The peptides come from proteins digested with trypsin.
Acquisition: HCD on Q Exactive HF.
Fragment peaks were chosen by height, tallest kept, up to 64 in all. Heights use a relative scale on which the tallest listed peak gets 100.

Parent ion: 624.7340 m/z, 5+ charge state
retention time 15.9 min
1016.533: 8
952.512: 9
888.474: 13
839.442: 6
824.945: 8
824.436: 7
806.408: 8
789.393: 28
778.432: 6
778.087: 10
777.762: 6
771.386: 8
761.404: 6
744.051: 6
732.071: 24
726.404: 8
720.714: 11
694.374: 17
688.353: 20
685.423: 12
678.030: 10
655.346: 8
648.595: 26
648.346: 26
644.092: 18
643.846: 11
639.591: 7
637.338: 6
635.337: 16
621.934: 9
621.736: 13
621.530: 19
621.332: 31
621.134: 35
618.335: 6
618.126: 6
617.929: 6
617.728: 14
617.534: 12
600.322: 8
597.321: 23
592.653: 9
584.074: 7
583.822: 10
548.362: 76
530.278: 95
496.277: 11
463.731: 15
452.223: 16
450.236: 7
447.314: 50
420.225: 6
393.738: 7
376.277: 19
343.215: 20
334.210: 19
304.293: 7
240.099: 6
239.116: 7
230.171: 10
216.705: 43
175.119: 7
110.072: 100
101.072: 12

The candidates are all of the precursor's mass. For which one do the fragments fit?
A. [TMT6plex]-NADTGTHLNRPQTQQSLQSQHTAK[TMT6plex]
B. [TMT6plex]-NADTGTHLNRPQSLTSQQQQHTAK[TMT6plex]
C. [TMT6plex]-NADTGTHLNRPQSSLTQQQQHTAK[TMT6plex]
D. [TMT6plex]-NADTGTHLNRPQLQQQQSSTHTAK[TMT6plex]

[TMT6plex]-NADTGTHLNRPQLQQQQSSTHTAK[TMT6plex], option D.

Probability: 99%
Peak assignments: Imm-Q 101.072; Imm-H 110.072; cleaved tag 230.171; internal-TH 239.116; y4-H2O^2+ 334.210; y4^2+ 343.215; y1 376.277; y5^2+ 393.738; y2 447.314; b7^2+ 463.731; b3 530.278; y3 548.362; b14^3+ 592.653; y9-NH3^2+ 600.322; prec-H2O^5+ 621.134; prec-NH3^5+ 621.332; prec-NH3^5+ iso1 621.530; prec-NH3^5+ iso2 621.736; prec-NH3^5+ iso3 621.934; b15^3+ 635.337; b10^2+ 655.346; b16^3+ 678.030; y4 685.423; b5 688.353; y16^3+ 694.374; b17^3+ 720.714; y17^3+ 732.071; a6 761.404; b6-H2O 771.386; y18^3+ 777.762; b6 789.393; b13^2+ 824.436; b13^2+ iso1 824.945; b14^2+ 888.474; b15^2+ 952.512; b16^2+ 1016.533